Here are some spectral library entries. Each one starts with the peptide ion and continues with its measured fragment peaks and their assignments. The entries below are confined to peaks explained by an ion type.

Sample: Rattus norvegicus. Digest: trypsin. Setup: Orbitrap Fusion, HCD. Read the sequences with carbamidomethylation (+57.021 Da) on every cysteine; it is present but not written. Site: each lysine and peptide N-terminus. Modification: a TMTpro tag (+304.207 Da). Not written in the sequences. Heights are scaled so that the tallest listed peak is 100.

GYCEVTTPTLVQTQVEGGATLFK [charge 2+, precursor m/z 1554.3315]
181.0968 / 5 [int. TP-H2O], 199.1072 / 6 [int. TP], 212.1026 / 5 [int. QT-H2O], 228.1338 / 4 [int. VQ], 230.1131 / 5 [int. QT], 294.1806 / 9 [int. PTL-H2O],
305.2139 / 25 [whole tag], 312.1909 / 4 [int. PTL], 358.1716 / 5 [int. QTQ], 362.2353 / 26 [b(1)], 411.2597 / 6 [int. PTLV], 451.3193 / 100 [y(1)],
457.2396 / 4 [int. VQTQ], 497.3036 / 15 [a(2)], 525.2986 / 32 [b(2)], 598.3876 / 59 [y(2)], 640.3651 / 4 [int. PTLVQT], 657.3333 / 10 [a(3)],
685.3282 / 27 [b(3)], 711.4715 / 26 [y(3)], 786.3765 / 22 [a(4)], 812.5190 / 25 [y(4)], 814.3716 / 84 [b(4)], 883.5563 / 9 [y(5)],
885.4447 / 19 [a(5)], 913.4396 / 60 [b(5)], 940.5770 / 16 [y(6)], 996.4769 / 20 [b(6)-H2O], 997.5980 / 29 [y(7)], 1014.4866 / 39 [b(6)],
1087.5400 / 7 [a(7)], 1097.5242 / 23 [b(7)-H2O], 1108.6332 / 5 [y(8)-H2O], 1115.5345 / 38 [b(7)], 1126.6412 / 15 [y(8)], 1225.7086 / 7 [y(9)],
1313.6350 / 5 [b(9)], 1336.7467 / 4 [y(10)-NH3], 1353.7671 / 4 [y(10)], 1426.7142 / 5 [b(10)], 1454.8203 / 5 [y(11)], 1525.7875 / 5 [b(11)]
How sure: 0.99

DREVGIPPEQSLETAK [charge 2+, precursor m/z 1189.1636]
305.2141 / 30 [whole tag], 420.2397 / 9 [b(1)], 451.3194 / 74 [y(1)], 452.2127 / 5 [int. PPEQ], 522.3562 / 29 [y(2)], 576.3412 / 10 [b(2)],
623.4039 / 43 [y(3)], 677.3894 / 11 [a(3)], 702.3857 / 9 [y(10)++], 705.3846 / 10 [b(3)], 713.3870 / 9 [b(10)++], 752.4461 / 16 [y(4)],
756.9014 / 9 [b(11)++], 804.4533 / 10 [b(4)], 844.4468 / 19 [b(5)-NH3], 861.4730 / 32 [b(5)], 865.5287 / 8 [y(5)], 877.9620 / 5 [b(13)++],
928.4902 / 9 [b(14)++], 946.5626 / 100 [a(6)], 952.5623 / 11 [y(6)], 957.5316 / 25 [b(6)-NH3], 974.5576 / 85 [b(6)], 979.5471 / 24 [y(15)++],
1063.5970 / 7 [y(7)-NH3], 1071.6086 / 6 [b(7)], 1080.6173 / 8 [y(7)], 1180.1571 / 21 [p-H2O++], 1269.7086 / 5 [a(9)], 1297.7050 / 22 [b(9)],
1306.7129 / 8 [y(9)], 1385.7566 / 7 [y(10)-H2O], 1403.7682 / 83 [y(10)], 1484.7979 / 6 [a(11)], 1512.7941 / 6 [b(11)], 1754.9189 / 8 [b(13)]
How sure: 0.99

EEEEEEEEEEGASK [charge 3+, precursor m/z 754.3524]
187.0710 / 8 [int. EG], 231.0973 / 14 [int. EE-CO], 241.0817 / 95 [int. EE-H2O], 259.0922 / 88 [int. EE], 298.1033 / 8 [int. EEG-H2O], 305.2142 / 18 [whole tag],
316.1137 / 5 [int. EEG], 370.1242 / 31 [int. EEE-H2O], 388.1350 / 17 [int. EEE], 434.2567 / 24 [b(1)], 451.3195 / 65 [y(1)], 520.3400 / 4 [y(2)-H2O],
535.3044 / 3 [a(2)], 538.3515 / 100 [y(2)], 563.2989 / 27 [b(2)], 609.3887 / 25 [y(3)], 664.3458 / 4 [a(3)], 666.4100 / 68 [y(4)],
692.3414 / 44 [b(3)], 777.4420 / 5 [y(5)-H2O], 793.3887 / 7 [a(4)], 795.4525 / 18 [y(5)], 803.3747 / 5 [b(4)-H2O], 821.3840 / 63 [b(4)],
906.4830 / 3 [y(6)-H2O], 922.4317 / 7 [a(5)], 924.4960 / 5 [y(6)], 932.4161 / 7 [b(5)-H2O], 950.4265 / 71 [b(5)], 1051.4744 / 8 [a(6)],
1061.4576 / 7 [b(6)-H2O], 1079.4684 / 48 [b(6)], 1180.5170 / 4 [a(7)], 1190.4993 / 6 [b(7)-H2O], 1208.5104 / 24 [b(7)], 1337.5532 / 12 [b(8)]
How sure: 0.99

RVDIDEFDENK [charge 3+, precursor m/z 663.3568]
120.0809 / 31 [F immonium], 217.0819 / 7 [int. DE-CO], 231.1614 / 9 [b(1)++], 245.0768 / 16 [int. DE], 263.1025 / 7 [int. FD], 305.2144 / 40 [whole tag],
338.2089 / 100 [b(3)++], 451.3196 / 47 [y(1)], 452.2644 / 90 [b(5)++], 461.3152 / 8 [b(1)], 516.7855 / 31 [b(6)++], 543.3575 / 7 [b(2)-NH3],
548.3359 / 7 [y(2)-NH3], 565.3622 / 41 [y(2)], 590.3191 / 9 [b(7)++], 647.8329 / 47 [b(8)++], 658.3835 / 33 [b(3)-NH3], 675.4101 / 29 [b(3)],
676.3931 / 7 [y(3)-H2O], 694.4048 / 27 [y(3)], 712.3537 / 8 [b(9)++], 712.8556 / 11 [b(9)++ isotope], 809.4312 / 17 [y(4)], 886.4935 / 16 [b(5)-NH3],
903.5204 / 41 [b(5)], 956.4996 / 7 [y(5)], 1015.5370 / 7 [b(6)-NH3], 1032.5625 / 12 [b(6)], 1085.5411 / 9 [y(6)], 1294.6566 / 23 [b(8)]
How sure: 0.99

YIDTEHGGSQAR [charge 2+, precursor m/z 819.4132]
175.1186 / 26 [y(1)], 246.1557 / 6 [y(2)], 305.2138 / 19 [whole tag], 374.2142 / 4 [y(3)], 440.2823 / 24 [a(1)], 468.2769 / 47 [b(1)],
518.2679 / 6 [y(5)], 532.2716 / 7 [b(6)++], 560.7831 / 4 [b(7)++], 575.2889 / 25 [y(6)], 581.3610 / 11 [b(2)], 589.2939 / 5 [b(8)++],
623.8042 / 5 [b(9)-H2O++], 632.8102 / 5 [b(9)++], 687.8335 / 7 [b(10)-H2O++], 695.3199 / 8 [y(7)-NH3], 696.3876 / 29 [b(3)], 696.8391 / 6 [b(10)++],
712.3474 / 56 [y(7)], 797.4352 / 7 [b(4)], 810.4066 / 7 [p-H2O++], 810.8985 / 8 [p-NH3++], 841.3890 / 12 [y(8)], 898.4847 / 5 [a(5)],
924.4253 / 5 [y(9)-H2O], 925.4118 / 7 [y(9)-NH3], 926.4766 / 18 [b(5)], 942.4375 / 100 [y(9)], 1040.4379 / 5 [y(10)-NH3], 1057.4640 / 19 [y(10)],
1170.5481 / 22 [y(11)]
How sure: 0.99